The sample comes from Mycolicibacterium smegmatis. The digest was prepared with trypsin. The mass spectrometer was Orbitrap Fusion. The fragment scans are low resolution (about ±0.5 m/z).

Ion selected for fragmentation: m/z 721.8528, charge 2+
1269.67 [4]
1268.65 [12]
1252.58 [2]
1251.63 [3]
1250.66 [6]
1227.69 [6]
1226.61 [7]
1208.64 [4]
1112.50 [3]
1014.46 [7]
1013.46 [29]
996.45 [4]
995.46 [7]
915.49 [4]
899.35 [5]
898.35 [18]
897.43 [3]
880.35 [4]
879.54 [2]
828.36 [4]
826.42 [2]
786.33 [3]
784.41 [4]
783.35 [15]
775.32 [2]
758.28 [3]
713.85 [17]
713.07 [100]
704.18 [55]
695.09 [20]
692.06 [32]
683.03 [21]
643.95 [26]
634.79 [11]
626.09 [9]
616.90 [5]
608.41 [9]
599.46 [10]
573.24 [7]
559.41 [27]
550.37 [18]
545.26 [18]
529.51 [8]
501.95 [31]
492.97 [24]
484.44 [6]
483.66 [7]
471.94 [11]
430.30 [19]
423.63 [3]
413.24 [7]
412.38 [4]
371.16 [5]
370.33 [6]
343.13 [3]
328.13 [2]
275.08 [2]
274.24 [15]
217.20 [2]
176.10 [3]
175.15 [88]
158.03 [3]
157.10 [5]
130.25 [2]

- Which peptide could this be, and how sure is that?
  LPDDARDDDVRR - 99%

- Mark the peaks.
  y1-H2O	157.10
y1	175.15
y3-H2O	412.38
y3	430.30
y8-H2O++	492.97
y8++	501.95
y4	545.26
y9-H2O++	550.37
y9++	559.41
y10++	616.90
b11++	634.79
prec-H2O++	713.07
y6-NH3	758.28
y6	775.32
b7	783.35
b7 isotope	784.41
b8-H2O	880.35
b8	898.35
b8 isotope	899.35
b9-H2O	995.46
b9	1013.46
b9 isotope	1014.46
b10	1112.50
b11-H2O	1250.66
b11	1268.65
b11 isotope	1269.67

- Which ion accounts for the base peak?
  mz=713.07; ion=prec-H2O++; description=the whole peptide after loss of water